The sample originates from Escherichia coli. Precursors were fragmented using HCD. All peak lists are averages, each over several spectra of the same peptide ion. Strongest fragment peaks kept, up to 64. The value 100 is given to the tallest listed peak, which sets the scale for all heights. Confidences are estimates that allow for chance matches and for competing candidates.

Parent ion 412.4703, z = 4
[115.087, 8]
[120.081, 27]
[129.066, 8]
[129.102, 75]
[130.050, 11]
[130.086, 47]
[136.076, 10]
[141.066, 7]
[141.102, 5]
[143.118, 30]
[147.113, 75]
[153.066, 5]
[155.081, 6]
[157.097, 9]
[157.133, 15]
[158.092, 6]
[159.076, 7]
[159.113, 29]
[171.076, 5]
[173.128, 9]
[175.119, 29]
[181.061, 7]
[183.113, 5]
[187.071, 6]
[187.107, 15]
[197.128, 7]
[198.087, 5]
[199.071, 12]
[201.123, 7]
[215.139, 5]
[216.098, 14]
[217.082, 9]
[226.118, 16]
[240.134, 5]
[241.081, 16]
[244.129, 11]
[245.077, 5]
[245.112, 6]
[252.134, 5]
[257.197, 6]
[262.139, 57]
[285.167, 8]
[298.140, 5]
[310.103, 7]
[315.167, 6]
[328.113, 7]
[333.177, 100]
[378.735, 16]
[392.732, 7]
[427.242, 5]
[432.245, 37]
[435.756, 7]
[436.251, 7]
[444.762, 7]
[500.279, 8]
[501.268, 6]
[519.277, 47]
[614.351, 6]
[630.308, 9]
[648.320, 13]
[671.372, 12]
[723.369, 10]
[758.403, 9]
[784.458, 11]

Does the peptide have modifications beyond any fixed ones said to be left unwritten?
Yes. Reportable: deamidation on N3.

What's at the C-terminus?
Residue: lysine (K).

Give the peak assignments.
333.177,y3
129.102,b2 2+
147.113,y1
262.139,y2
130.086,y1-NH3
519.277,y5
432.245,y4
159.113,internal SV-CO
187.107,internal SV
216.098,internal SQ
648.320,y6
671.372,b6
199.071,internal ES-H2O
784.458,b7
244.129,y2-H2O
217.082,internal ES
630.308,y6-H2O
173.128,internal LS-CO
500.279,b9 2+
436.251,b8 2+
392.732,b7 2+
201.123,internal LS
159.076,internal AD-CO
501.268,b4
614.351,b5
315.167,y3-H2O
187.071,internal AD
257.197,b2
245.112,y2-NH3
427.242,b8-H2O 2+
183.113,internal LS-H2O
245.077,internal N[Deamidated]E
198.087,internal SQ-H2O

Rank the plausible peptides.
KKN[Deamidated]ELGLSQESVADK (confidence 99%)

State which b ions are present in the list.
b2, b4, b5, b6, b7, b8 and b9.

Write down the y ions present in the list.
y1, y2, y3, y4, y5 and y6.

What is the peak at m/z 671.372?
What appears at m/z 671.372 is b6, namely the first 6 residues (KKNELG), charge 1+.